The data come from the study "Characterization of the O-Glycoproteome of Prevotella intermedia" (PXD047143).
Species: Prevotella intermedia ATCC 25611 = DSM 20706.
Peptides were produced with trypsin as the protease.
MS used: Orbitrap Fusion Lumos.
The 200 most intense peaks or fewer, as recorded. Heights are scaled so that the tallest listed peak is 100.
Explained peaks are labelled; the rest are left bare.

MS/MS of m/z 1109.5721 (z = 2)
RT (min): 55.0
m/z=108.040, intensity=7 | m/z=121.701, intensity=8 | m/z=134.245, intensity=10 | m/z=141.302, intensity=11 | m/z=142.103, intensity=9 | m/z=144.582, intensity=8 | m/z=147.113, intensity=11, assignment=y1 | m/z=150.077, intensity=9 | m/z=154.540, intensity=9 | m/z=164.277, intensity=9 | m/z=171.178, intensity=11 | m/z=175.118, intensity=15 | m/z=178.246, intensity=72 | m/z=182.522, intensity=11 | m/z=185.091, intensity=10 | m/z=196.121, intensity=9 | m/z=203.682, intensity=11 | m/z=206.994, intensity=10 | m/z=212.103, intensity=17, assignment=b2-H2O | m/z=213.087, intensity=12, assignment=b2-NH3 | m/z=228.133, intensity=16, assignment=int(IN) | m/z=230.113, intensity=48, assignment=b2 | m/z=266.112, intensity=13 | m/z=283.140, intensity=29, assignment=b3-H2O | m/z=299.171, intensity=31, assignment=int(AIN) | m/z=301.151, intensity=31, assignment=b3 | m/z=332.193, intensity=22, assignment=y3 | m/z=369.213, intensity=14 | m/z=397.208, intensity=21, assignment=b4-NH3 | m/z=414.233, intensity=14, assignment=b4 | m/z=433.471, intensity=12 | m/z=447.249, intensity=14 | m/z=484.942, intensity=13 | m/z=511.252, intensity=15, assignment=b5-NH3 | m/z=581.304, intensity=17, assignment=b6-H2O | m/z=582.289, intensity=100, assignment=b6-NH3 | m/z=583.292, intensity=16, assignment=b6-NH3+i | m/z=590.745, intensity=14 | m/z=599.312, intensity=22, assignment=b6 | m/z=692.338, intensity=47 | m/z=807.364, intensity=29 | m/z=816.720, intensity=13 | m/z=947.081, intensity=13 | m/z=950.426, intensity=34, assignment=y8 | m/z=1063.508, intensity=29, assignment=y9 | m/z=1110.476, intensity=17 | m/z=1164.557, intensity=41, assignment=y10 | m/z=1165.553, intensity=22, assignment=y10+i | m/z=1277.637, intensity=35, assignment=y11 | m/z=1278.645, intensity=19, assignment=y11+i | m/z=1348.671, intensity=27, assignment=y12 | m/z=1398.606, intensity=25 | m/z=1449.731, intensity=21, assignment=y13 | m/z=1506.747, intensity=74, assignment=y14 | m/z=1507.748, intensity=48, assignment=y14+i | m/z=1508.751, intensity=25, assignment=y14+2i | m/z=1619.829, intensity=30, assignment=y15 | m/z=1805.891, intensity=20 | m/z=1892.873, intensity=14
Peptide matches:
1. QTAINAIGTALTIEDC[Carbamidomethyl]TINAK (almost certain, 99%)
PTMs: carbamidomethylation on C16
Elemental formula: C93H160N26O34S
Calculated mass: 2217.1311 Da
Precursor error: -0.7 ppm
Bond coverage: 13 of 20
Source protein: Peptidase (CTM53_11045, A0AAJ3RRA0)
Protein positions: 531-551
Taxon: Prevotella intermedia
Neutral mass: 2217.130 Da